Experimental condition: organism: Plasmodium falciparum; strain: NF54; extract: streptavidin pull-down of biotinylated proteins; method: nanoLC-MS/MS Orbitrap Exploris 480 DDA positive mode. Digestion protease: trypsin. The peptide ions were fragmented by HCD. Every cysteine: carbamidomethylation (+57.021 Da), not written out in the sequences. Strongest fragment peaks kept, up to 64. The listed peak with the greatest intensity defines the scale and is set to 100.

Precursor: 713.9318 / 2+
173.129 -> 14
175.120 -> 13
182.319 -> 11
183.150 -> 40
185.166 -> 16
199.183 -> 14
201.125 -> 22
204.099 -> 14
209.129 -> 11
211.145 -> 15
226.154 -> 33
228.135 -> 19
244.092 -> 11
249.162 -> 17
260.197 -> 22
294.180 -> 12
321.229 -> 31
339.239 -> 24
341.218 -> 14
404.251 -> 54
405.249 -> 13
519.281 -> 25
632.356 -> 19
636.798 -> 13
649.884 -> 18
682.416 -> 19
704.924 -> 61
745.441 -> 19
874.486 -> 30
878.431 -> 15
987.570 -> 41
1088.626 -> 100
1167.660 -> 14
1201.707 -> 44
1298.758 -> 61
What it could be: {"KPITIELLDGSIK": "near certain, 99%"}
PTMs: none | Precursor mass error: +3.3 ppm | Share of listed intensity explained: 80% | Bonds covered: 10 of 12 | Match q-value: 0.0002 | Residues the ladder does not order: G10-S11, I12-K13
Fragment ions:
  260.20 y2
  404.25 y4
  519.28 y5
  632.36 y6
  745.44 y7
  874.49 y8
  987.57 y9
  1088.63 y10
  1201.71 y11
  1298.76 y12
  649.88 y12^2
  226.15 b2
  339.24 b3
  682.42 b6
  1167.66 b11
  209.13 b2-17
  321.23 b3-18
  704.92 precursor-18^2
  173.13 internal-SI-28
  183.15 internal-PI-28
  201.13 internal-SI
  211.15 internal-PI